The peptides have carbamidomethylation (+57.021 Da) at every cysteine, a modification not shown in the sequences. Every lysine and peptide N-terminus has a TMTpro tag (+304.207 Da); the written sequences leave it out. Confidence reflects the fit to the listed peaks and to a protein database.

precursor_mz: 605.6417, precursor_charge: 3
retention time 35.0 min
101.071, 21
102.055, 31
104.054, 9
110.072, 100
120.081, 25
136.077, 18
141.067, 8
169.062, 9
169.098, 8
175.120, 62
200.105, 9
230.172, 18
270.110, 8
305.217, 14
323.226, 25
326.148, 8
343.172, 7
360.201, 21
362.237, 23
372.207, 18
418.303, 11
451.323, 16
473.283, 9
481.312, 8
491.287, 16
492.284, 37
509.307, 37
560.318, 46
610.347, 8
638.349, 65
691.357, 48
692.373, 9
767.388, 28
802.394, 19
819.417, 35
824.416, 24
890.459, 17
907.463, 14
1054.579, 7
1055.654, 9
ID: GFEEGTAQMSLGQR (0.99)
Modified residues: only the fixed ones | Monoisotopic mass: 1813.8953 Da | Explained intensity: 62% | Bonds covered: 12 of 13 | Protein match: Peptidyl-prolyl cis-trans isomerase FKBP1B (Fkbp1b, Q9Z2I2) | Position in protein: 59-72 | Organism: Mus musculus | Observed mass: 1813.903 Da
Assignments:
imm Q 101.071
imm E 102.055
imm M 104.054
imm F 120.081
y1 175.120
internal AQ 200.105
cleaved tag 305.217
y3-NH3 343.172
y3 360.201
b1 362.237
y4 473.283
a2 481.312
b2 509.307
y5 560.318
b3 638.349
y6 691.357
b4 767.388
y7-NH3 802.394
y7 819.417
b5 824.416
y8 890.459

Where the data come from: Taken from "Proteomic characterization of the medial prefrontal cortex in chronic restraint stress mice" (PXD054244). This one is from Mus musculus. Recorded for this sample: material: medial prefrontal cortex. The proteins had been digested by trypsin. Instrument of acquisition: Orbitrap Fusion Lumos.